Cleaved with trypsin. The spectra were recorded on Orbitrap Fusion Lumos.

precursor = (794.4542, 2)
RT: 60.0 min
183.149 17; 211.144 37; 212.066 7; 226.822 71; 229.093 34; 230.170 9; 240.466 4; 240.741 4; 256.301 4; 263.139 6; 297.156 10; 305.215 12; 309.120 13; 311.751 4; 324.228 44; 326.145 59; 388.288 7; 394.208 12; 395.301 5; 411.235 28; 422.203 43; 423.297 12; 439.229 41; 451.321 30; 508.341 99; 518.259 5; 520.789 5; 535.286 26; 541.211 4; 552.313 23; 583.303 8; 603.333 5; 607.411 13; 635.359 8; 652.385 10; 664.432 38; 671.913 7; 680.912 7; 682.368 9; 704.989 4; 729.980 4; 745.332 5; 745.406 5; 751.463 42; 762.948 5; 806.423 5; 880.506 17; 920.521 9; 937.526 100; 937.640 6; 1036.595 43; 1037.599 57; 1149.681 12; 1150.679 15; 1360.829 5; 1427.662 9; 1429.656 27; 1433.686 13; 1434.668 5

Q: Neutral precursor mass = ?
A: 1586.894 Da, calculated as (m/z − 1.00728) × 2.

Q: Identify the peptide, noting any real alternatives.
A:
#1 NNPLLVGESGVGK[TMTpro] | 99%

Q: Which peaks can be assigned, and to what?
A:
* 451.321 = y1
* 508.341 = y2
* 607.411 = y3
* 664.432 = y4
* 751.463 = y5
* 880.506 = y6
* 937.526 = y7
* 1036.595 = y8
* 1149.681 = y9
* 229.093 = b2
* 326.145 = b3
* 439.229 = b4
* 552.313 = b5
* 212.066 = b2-NH3
* 309.120 = b3-NH3
* 422.203 = b4-NH3
* 535.286 = b5-NH3
* 411.235 = a4
* 183.149 = internal-PL-CO
* 211.144 = internal-PL
* 324.228 = internal-PLL
* 423.297 = internal-PLLV
* 305.215 = whole tag
* 1150.679 = y9 isotope

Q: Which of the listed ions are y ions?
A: y1, y2, y3, y4, y5, y6, y7, y8 and y9.

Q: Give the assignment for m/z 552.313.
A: The peak at m/z 552.313 comes from b5, that is, the first 5 residues (NNPLL), charge 1+.